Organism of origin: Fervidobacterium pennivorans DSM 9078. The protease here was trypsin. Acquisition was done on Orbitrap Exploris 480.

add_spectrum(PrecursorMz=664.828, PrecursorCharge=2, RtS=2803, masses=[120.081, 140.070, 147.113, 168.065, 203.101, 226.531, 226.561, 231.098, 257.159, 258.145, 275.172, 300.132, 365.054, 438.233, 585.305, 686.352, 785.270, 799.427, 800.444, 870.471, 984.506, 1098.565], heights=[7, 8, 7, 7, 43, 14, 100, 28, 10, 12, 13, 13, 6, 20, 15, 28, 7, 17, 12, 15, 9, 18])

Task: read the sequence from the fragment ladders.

Converting the precursor at m/z 664.828 (2+) to neutral mass gives 1327.641 Da.

y ladder from the C-terminus, baseline water + proton = 19.018:
y1 147.113: +128.095 = K
y2 275.172: +128.059 = Q
y3 438.233: +163.061 = Y
y4 585.305: +147.072 = F
y5 686.352: +101.047 = T
y7 870.471: +184.119 = a gap consistent with A + L/I
y9 1098.565: +228.094 = a gap consistent with D + L/I, or E + V, or M + P, or N + N
Step from the last y ion to MH+: 230.08 = a gap consistent with E + T

From these steps alone: [230.08][228.094][184.119]TFYQK.

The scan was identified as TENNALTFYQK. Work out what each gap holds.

TE accounts for the 230.08 gap (calc. 230.090).
NN accounts for the 228.094 gap (calc. 228.086).
AL accounts for the 184.119 gap (calc. 184.121).
Its calculated mass is 1327.641 Da, and the precursor gives 1327.641.

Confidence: 99%
Fragment annotation: 203.10: a2, 231.10: b2, 686.35: y5, 438.23: y3, 1098.57: y9, 585.31: y4, 870.47: y7, 300.13: int(NNA), 275.17: y2, 258.15: y2-NH3, 257.16: y2-H2O, 120.08: Imm-F, 147.11: y1